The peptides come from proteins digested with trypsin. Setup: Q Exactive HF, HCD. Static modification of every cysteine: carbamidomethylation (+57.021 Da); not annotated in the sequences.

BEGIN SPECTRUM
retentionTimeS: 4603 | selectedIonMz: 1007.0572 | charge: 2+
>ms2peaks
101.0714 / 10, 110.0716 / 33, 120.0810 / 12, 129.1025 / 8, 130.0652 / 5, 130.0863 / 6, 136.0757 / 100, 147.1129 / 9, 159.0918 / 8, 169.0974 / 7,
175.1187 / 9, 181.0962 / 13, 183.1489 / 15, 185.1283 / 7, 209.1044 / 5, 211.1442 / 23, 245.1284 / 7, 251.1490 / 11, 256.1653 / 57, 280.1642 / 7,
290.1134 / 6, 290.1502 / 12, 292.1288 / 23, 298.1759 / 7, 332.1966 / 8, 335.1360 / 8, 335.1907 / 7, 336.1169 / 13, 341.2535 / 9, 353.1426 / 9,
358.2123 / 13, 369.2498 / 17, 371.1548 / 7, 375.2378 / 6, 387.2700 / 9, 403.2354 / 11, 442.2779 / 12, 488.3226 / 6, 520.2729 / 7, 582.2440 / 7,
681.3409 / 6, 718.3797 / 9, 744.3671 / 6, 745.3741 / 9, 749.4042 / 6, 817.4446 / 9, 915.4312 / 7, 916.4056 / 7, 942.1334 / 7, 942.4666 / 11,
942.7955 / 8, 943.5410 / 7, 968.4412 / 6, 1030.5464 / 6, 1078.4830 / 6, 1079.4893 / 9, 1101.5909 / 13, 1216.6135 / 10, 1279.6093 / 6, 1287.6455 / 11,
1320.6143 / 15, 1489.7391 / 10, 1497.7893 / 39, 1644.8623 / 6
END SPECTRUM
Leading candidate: AALLFPLADANVVSEDVLR
Probability: 0.99
Modified residues: none | Elemental formula: C91H149N23O28 | Calculated mass: 2012.0942 Da | Observed mass: 2012.100 Da | Residues the ladder does not order: A1-L3, P6-L7, N11-V12, S14-D16, V17-L18
Labelled peaks: 120.0810 = imm F; 175.1187 = y1; 256.1653 = b3; 341.2535 = a4; 358.2123 = internal LFP; 369.2498 = b4; 387.2700 = y3; 718.3797 = y6; 749.4042 = y14++; 817.4446 = y7; 1030.5464 = y9; 1101.5909 = y10; 1216.6135 = y11; 1287.6455 = y12; 1497.7893 = y14; 1644.8623 = y15